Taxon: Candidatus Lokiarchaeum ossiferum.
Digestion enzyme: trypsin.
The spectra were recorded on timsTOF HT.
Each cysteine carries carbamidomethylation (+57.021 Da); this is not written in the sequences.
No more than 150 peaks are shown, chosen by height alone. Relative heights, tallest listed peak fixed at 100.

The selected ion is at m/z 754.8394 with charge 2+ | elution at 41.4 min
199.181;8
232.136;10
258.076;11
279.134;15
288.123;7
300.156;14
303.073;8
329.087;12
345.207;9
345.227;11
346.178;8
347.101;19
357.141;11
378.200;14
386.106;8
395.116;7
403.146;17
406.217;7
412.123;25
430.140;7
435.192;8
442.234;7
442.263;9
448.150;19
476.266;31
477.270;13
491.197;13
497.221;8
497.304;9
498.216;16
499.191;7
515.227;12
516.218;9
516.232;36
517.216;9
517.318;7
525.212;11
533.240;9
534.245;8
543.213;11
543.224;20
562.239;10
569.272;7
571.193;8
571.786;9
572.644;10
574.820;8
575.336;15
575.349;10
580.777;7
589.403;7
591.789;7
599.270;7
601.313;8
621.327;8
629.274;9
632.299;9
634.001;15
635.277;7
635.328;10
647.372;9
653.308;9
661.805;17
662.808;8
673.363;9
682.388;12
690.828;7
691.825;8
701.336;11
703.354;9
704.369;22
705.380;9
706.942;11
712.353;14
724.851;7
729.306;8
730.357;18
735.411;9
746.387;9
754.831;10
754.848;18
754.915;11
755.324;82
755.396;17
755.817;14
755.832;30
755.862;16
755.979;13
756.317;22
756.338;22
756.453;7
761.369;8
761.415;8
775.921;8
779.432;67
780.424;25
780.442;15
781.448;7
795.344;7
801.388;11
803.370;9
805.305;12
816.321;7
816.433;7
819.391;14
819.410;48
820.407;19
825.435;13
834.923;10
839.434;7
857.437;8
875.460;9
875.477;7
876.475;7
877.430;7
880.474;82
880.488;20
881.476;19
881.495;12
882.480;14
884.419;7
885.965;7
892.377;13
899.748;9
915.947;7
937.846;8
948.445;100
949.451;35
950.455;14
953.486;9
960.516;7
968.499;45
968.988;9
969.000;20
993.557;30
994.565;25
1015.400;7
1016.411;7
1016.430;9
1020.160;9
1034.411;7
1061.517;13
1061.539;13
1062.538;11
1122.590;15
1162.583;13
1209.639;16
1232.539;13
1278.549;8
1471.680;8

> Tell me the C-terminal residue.
Arginine, i.e. R.

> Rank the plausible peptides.
- EGCTIEDEVMIGR - high

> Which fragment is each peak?
232.136 y2, 345.227 y3, 476.266 y4, 575.336 y5, 704.369 y6, 819.410 y7, 948.445 y8, 1061.539 y9, 1162.583 y10, 661.805 y11^2, 347.101 b3, 448.150 b4, 805.305 b7, 801.388 y7-H2O, 653.308 y11-NH3^2, 329.087 b3-H2O, 430.140 b4-H2O, 543.224 b5-H2O, 1015.400 b9-H2O, 477.270 y4 isotope, 820.407 y7 isotope, 949.451 y8 isotope, 950.455 y8 2nd isotope, 1016.411 b9-H2O isotope, 1062.538 y9 isotope

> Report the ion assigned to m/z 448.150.
At m/z 448.150: b4, corresponding to the first 4 residues (EGCT), charge 1+.